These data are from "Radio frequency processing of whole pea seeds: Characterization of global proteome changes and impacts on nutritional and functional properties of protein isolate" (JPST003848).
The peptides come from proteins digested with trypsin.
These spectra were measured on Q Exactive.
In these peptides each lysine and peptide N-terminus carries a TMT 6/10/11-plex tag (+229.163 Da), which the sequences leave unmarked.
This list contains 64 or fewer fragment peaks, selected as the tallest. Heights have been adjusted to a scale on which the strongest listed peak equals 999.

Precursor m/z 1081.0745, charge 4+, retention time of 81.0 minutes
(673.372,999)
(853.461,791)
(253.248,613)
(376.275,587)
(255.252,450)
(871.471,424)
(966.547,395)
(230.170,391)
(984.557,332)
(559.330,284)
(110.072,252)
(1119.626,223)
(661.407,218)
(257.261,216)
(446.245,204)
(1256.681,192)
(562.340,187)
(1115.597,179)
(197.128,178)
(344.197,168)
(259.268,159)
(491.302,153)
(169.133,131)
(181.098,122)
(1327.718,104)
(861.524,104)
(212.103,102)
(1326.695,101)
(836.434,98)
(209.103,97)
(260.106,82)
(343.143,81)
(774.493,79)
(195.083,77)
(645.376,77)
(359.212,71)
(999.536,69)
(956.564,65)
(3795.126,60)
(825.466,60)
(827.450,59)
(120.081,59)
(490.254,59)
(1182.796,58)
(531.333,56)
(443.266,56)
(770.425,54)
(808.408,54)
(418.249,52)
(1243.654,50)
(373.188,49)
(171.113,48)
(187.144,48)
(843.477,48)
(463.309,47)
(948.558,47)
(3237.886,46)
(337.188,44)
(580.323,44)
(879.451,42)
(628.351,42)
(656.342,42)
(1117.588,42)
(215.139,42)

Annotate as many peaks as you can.
- y_1+ +K, 376.275
- y_2+ +D, 491.302
- y_3+ +A, 562.340
- y_4+ +V, 661.407
- y_5+ +I, 774.493
- y_6+ +S, 861.524
- y_7+ +S, 948.558
- y_9+ +GN, 1119.626
- y_10+ +H, 1256.681
- y_11+ +A, 1327.718
- y_18++, 999.536
- y_20++ +VH, 1117.588
- y_22+++ +VF, 827.450
- b_2+ +DT, 446.245
- b_3+ +I, 559.330
- b_4+ +N, 673.372
- b_5+ +P, 770.425
- b_6+ +T, 871.471
- b_7+ +L, 984.557
- b_8+ +M, 1115.597
- b_9+ +Q, 1243.654
- b_4-NH3+, 656.342
- b_6-H2O+, 853.461
- b_7-H2O+, 966.547
- b_10-H2O+, 1326.695
- a_2+, 418.249
- a_3+, 531.333
- a_4+, 645.376
- a_6+, 843.477
- a_7+, 956.564
- int(PV-CO), 169.133
- int(VA), 171.113
- int(TI-CO), 187.144
- int(PV), 197.128
- int(HA), 209.103
- int(NP), 212.103
- int(TI), 215.139
- int(MQ), 260.106
- int(PVF), 344.197
- int(LMQ), 373.188
- int(PVFV), 443.266
- int(PVFVH), 580.323
- imm H, 110.072
- imm F, 120.081
- whole tag, 230.170

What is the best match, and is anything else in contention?
DTINPTLMQTLEGTPVFVHAGPFANIAHGNSSIVADK, 0.99

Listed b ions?
b2, b3, b4, b5, b6, b7, b8 and b9.

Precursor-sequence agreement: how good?
Taking 1081.0727 as the calculated m/z, the error equals +1.6 ppm.

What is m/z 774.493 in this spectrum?
At m/z 774.493: y_5+, corresponding to the last 5 residues (IVADK), charge 1+.

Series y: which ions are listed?
y1, y2, y3, y4, y5, y6, y7, y9, y10, y11, y18, y20 and y22.